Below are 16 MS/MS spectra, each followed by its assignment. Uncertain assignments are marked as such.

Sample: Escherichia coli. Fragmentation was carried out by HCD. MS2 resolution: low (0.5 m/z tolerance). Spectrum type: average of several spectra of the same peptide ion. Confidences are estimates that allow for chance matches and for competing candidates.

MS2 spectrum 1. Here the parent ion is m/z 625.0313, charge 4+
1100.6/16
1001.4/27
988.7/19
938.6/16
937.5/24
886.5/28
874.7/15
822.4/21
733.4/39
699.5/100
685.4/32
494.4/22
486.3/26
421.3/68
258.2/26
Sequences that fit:
1) VDGL[Label:13C(6)]HYFSDNKDVDGDQTYM[Oxidation]R: 0.60
Peak annotations: b12^2 = 699.5 | y7 = 886.5 | y8 = 1001.4 | y9 = 1100.6

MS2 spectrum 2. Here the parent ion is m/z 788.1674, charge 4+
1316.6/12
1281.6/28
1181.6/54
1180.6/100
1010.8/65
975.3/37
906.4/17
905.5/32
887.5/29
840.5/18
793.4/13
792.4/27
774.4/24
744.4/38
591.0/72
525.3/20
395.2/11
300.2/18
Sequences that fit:
1) VGTYEELIPQADLVINLTPDKQHSDVVR: 0.90
Peak annotations: y10 = 1180.6 | y10^2 = 591.0 | y18^2 = 1010.8 | y10 13C = 1181.6 | y17^2 = 975.3 | b8 = 905.5 | b8-18 = 887.5 | y11 = 1281.6 | b7 = 792.4 | b7-18 = 774.4 | y7 = 840.5 | b8 13C = 906.4 | b7 13C = 793.4 | b12 = 1316.6

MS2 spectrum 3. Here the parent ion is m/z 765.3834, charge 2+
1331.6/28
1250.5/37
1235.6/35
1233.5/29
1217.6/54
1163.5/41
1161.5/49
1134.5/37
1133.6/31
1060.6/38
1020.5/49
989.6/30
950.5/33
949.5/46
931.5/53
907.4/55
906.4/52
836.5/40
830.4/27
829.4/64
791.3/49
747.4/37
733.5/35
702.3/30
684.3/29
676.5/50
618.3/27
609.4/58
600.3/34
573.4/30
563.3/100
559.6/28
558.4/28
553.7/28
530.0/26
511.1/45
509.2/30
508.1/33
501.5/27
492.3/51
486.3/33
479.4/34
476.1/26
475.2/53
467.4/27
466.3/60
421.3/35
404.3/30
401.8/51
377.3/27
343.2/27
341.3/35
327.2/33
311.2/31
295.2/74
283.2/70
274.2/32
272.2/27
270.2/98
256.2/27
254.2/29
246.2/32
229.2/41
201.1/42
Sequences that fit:
1) SPHVAALGSEAGGTLY: 0.99
Peak annotations: b6 = 563.3 | y2 = 295.2 | b14-18 = 1217.6 | b10-18 = 931.5 | b5 = 492.3 | b7 = 676.5 | b11 = 1020.5 | b10 = 949.5 | b13 = 1134.5 | b8 = 733.5 | b4 = 421.3 | b14 = 1235.6 | b10 13C = 950.5 | b15-17 = 1331.6 | b14^2 = 618.3

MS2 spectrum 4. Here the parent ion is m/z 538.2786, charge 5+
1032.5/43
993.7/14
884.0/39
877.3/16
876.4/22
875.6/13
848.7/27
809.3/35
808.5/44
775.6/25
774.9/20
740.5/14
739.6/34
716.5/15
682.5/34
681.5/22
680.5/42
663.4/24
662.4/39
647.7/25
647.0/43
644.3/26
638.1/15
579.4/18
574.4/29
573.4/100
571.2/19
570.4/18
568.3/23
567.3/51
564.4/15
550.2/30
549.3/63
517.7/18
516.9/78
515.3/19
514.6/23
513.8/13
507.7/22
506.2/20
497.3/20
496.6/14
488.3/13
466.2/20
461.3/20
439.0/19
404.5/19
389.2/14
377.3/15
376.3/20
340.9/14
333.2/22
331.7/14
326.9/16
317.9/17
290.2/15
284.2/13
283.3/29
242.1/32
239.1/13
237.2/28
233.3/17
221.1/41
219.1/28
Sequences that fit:
1) VHSAATIAGIAFANAFL[Label:13C(6)]GVC[Carbamidomethyl]HSMAHK: 0.99
Peak annotations: y5 or y10^2 = 573.4 | b6-18 = 549.3 | b6 = 567.3 | b9 = 808.5 | b7 = 680.5 | b7-18 = 662.4 | y16^2 = 884.0 | y12^2 = 682.5 | y13^2 = 739.6 | b6-18 13C = 550.2 | b2 = 237.2 | y15^2 = 848.7 | b6 13C = 568.3 | b7 13C = 681.5 | y14^2 = 774.9 | b8^2 = 376.3 | b10^2 = 461.3 | b5 = 466.2 | b12^2 = 570.4 | b7^2 = 340.9 | y9^2 = 513.8

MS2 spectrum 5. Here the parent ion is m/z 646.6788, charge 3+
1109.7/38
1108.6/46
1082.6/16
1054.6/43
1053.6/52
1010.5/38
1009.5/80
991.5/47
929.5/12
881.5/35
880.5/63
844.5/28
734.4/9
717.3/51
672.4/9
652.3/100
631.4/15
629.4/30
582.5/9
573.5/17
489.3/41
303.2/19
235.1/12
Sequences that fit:
1) SGPLAQYIVEDIYVSGVK: 0.90
Peak annotations: y6 = 652.3 | y9 = 1009.5 | y8 = 880.5 | b7 = 717.3 | y10 = 1108.6 | y5 = 489.3 | y9 13C = 1010.5 | y10 13C = 1109.7 | y8 13C = 881.5 | y3 = 303.2 | b9 = 929.5

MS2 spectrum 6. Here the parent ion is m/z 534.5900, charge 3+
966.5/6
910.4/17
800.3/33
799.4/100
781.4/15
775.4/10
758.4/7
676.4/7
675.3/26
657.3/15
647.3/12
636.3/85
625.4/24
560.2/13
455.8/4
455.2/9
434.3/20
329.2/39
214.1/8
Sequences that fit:
1) RGYPNSQYTTDATK: 0.90
Peak annotations: y7 = 799.4 | y6 = 636.3 | b6-18^2 = 329.2 | y7 13C = 800.3 | b6 = 675.3 | y4 = 434.3 | y8-17 = 910.4 | b6-18 = 657.3 | y7-18 = 781.4 | a5 = 560.2 | a6 = 647.3 | a7 = 775.4 | y8-18^2 = 455.2 | b2 = 214.1 | b6 13C = 676.4 | b8 = 966.5

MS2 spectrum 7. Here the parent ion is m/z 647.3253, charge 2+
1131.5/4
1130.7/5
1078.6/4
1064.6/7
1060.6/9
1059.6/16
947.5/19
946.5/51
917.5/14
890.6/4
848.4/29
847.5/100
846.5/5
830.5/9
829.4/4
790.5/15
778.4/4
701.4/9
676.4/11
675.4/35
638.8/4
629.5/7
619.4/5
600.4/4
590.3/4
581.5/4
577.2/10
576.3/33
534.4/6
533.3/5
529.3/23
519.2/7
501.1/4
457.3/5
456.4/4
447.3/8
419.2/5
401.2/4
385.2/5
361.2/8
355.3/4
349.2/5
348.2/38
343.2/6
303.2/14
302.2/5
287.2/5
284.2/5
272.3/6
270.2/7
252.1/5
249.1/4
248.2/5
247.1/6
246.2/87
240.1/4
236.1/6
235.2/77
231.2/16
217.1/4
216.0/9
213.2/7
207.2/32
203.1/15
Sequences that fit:
1) YALVGDVGGTN[Deamidated]AR: 0.99
Peak annotations: y9 = 847.5 | y2 = 246.2 | b2 = 235.2 | y10 = 946.5 | b3 = 348.2 | y7 = 675.4 | y6 = 576.3 | a2 = 207.2 | y9 13C = 848.4 | y10 13C = 947.5 | y11 = 1059.6 | y8 = 790.5 | y7 13C = 676.4 | y6 13C = 577.2 | y9-17 = 830.5 | y11 13C = 1060.6 | b7-17 = 701.4 | y3 = 361.2 | b4 = 447.3 | y5 = 519.2 | y3-18 = 343.2 | a4 = 419.2 | b6 = 619.4 | y12 = 1130.7 | y9-18 = 829.4 | y12 13C = 1131.5

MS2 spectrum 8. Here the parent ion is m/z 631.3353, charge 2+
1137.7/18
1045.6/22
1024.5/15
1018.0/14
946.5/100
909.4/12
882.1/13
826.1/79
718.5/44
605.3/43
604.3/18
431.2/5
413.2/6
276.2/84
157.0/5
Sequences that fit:
1) TDVLDLTIN[Deamidated]TR: 0.98
Peak annotations: y8 = 946.5 | y2 = 276.2 | y6 = 718.5 | y5 = 605.3 | y9 = 1045.6 | y1-18 = 157.0

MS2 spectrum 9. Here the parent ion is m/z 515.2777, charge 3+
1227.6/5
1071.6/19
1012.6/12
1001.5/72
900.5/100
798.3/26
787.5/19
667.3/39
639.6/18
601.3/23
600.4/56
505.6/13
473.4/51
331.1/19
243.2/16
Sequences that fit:
1) VINESTNQNAAVKR: 0.60
Peak annotations: y8 = 900.5 | y9 = 1001.5 | y11-18^2 = 600.4 | y4 = 473.4 | b10 = 1071.6

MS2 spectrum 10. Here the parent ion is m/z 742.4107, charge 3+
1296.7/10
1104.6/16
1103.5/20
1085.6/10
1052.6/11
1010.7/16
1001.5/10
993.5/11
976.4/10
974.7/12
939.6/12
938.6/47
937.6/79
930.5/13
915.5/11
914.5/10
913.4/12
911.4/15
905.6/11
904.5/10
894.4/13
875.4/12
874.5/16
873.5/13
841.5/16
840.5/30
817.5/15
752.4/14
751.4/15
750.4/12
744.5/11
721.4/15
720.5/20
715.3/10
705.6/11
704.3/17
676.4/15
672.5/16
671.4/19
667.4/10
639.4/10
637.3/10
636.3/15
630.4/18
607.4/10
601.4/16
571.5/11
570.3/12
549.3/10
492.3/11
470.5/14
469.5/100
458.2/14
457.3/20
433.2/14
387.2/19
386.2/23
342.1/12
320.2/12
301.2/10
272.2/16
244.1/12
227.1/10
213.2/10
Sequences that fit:
1) TAVIDGFLIDQDPPIQIITR: 0.90
Peak annotations: y8^2 = 469.5 | y8 = 937.6 | y8 13C = 938.6 | y7 = 840.5 | y5 = 630.4 | b7 = 704.3 | y7 13C = 841.5 | b3 = 272.2 | a7 = 676.4 | b8 = 817.5 | b9 = 930.5 | a3 = 244.1 | y9 = 1052.6

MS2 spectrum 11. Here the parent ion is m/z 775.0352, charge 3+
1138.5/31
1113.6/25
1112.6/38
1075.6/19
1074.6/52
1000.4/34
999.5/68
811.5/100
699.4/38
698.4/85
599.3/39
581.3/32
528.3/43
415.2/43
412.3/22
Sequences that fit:
1) YVPGSPLPAEAELC[Carbamidomethyl]EEFATSR: 0.60
Peak annotations: b8 = 811.5 | y8 = 999.5 | y9 = 1112.6 | y8 13C = 1000.4 | y5 = 581.3 | y9 13C = 1113.6

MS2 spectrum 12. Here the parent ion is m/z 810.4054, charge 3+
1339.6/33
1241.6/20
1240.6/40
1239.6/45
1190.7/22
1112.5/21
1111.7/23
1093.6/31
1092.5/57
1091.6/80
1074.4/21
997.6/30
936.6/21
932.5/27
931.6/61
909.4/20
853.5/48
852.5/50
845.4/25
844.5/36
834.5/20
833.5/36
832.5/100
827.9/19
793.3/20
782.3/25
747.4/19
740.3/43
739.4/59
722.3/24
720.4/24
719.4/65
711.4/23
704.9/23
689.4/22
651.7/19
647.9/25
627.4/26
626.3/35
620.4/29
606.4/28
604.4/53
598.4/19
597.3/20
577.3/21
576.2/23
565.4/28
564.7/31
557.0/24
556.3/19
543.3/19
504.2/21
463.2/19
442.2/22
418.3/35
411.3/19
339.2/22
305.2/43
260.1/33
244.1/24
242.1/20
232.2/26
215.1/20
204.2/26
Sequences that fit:
1) YPDHLIIGSDQVC[Carbamidomethyl]VLDGEITGK: 0.99
Peak annotations: y8 = 832.5 | y10 = 1091.6 | y7 = 719.4 | y9 = 931.6 | b6 = 739.4 | y10 13C = 1092.5 | y6 = 604.4 | b7 = 852.5 | b11 = 1239.6 | y3 = 305.2 | b11 13C = 1240.6 | y8 13C = 833.5 | b5 = 626.3 | y4 = 418.3 | b18-18^2 = 997.6 | b11^2 = 620.4 | y9 13C = 932.5 | y2 = 204.2 | y7 13C = 720.4 | b10 = 1111.7 | a6 = 711.4 | y11 = 1190.7 | b8 = 909.4 | b10^2 = 556.3

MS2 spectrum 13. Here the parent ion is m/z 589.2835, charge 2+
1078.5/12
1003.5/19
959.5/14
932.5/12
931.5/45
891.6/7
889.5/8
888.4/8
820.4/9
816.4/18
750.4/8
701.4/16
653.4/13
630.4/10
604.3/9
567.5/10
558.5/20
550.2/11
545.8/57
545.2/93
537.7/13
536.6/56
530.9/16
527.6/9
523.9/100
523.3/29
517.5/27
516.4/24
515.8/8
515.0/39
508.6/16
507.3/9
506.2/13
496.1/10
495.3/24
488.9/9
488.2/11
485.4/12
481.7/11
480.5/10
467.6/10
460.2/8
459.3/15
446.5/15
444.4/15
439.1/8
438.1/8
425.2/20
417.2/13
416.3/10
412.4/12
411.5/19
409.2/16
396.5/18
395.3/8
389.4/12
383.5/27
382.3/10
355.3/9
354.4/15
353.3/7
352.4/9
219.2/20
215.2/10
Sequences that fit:
1) VFDDANVQNR: 0.90
Peak annotations: y8 = 931.5 | y4 = 516.4 | a2 = 219.2 | b9 = 1003.5 | y7 = 816.4 | y6 = 701.4 | b4-18 = 459.3 | y3 = 417.2 | y9 = 1078.5 | y8 13C = 932.5 | y5 = 630.4 | b8 = 889.5

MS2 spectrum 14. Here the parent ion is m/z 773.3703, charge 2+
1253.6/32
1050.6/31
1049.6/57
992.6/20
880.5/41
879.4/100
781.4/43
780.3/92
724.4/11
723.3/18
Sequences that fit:
1) YEGFGIVGAYGAADR: 0.90
Peak annotations: y9 = 879.4 | y8 = 780.3 | y11 = 1049.6 | y8 13C = 781.4 | y9 13C = 880.5 | y13 = 1253.6 | y11 13C = 1050.6 | y10 = 992.6 | y7 = 723.3

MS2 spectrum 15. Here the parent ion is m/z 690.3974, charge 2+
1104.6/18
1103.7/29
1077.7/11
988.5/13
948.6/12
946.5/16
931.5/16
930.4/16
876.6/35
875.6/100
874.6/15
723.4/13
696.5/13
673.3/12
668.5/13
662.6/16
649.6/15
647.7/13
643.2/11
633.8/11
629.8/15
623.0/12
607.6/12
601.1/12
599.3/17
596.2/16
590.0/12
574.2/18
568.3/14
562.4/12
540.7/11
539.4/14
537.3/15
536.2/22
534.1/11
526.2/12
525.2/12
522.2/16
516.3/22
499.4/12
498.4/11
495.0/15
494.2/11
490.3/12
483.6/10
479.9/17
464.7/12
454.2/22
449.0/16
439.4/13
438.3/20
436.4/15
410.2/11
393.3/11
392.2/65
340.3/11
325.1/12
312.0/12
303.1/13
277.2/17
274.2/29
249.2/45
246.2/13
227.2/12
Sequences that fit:
1) YIDIPEL[Label:13C(6)]VANVK: 0.90
Peak annotations: y8 = 875.6 | b3 = 392.2 | a2 = 249.2 | y8 13C = 876.6 | y10 = 1103.7 | y8^2 = 438.3 | y10 13C = 1104.6 | b2 = 277.2 | b8-18 = 931.5 | y6 = 649.6 | y9^2 = 495.0 | y2 = 246.2 | y9 = 988.5 | b3 13C = 393.3

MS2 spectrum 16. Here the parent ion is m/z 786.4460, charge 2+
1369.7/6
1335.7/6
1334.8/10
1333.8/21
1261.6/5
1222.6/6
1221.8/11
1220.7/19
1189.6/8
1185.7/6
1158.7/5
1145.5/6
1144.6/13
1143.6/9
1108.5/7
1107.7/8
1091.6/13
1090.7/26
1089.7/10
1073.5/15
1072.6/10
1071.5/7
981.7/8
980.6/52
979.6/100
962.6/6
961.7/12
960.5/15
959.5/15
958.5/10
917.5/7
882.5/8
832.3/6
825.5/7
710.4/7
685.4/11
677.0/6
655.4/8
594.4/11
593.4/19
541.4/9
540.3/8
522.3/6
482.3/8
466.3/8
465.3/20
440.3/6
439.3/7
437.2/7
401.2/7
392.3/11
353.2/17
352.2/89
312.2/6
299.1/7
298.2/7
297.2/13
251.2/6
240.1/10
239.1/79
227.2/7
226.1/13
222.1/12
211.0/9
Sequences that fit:
1) THLLQPGGL[Label:13C(6)]NTTSVK: 0.90
Peak annotations: y10 = 979.6 | b3 = 352.2 | b2 = 239.1 | y10 13C = 980.6 | y11-17 = 1090.7 | y13 = 1333.8 | b4 = 465.3 | b5 = 593.4 | y12 = 1220.7 | b3 13C = 353.2 | y11-17 13C = 1091.6 | b2-17 = 222.1 | y12 13C = 1221.8 | y13 13C = 1334.8 | a2 = 211.0 | y11 = 1107.7 | y9 = 882.5 | b4 13C = 466.3 | a4 = 437.2 | y8 = 825.5 | y11 13C = 1108.5